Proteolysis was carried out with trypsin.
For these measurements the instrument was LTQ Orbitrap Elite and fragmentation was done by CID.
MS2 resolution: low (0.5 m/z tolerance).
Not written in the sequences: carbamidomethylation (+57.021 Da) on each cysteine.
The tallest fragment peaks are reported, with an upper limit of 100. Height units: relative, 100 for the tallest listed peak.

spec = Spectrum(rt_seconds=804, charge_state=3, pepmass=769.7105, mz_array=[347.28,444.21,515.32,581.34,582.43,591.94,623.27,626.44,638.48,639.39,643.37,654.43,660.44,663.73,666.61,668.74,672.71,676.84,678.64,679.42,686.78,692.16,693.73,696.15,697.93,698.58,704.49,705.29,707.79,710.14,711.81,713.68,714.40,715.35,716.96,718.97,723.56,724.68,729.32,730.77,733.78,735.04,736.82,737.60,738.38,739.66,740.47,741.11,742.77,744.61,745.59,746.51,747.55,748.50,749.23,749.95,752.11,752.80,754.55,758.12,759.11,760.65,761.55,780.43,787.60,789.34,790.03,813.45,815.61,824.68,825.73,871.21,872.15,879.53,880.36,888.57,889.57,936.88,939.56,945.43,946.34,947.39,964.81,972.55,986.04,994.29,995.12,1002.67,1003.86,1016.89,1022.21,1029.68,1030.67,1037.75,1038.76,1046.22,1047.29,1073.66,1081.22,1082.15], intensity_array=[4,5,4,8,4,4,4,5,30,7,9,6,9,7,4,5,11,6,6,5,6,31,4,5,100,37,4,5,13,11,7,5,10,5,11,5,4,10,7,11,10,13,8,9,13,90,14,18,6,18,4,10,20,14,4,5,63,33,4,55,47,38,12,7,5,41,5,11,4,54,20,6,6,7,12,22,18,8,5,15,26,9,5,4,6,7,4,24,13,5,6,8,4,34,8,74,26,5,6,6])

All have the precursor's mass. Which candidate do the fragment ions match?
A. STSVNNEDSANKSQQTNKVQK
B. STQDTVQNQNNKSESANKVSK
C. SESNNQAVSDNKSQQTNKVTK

Choice C (SESNNQAVSDNKSQQTNKVTK).

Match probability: 0.99
Marked peaks:
| m/z | ion |
|---|---|
| 347.28 | y3 |
| 946.34 | y8 |
| 581.34 | y10²⁺ |
| 638.48 | y11²⁺ |
| 739.66 | y13²⁺ |
| 789.34 | y14²⁺ |
| 824.68 | y15²⁺ |
| 888.57 | y16²⁺ |
| 945.43 | y17²⁺ |
| 1002.67 | y18²⁺ |
| 1046.22 | y19²⁺ |
| 697.93 | y19³⁺ |
| 660.44 | b6 |
| 947.39 | y8+i |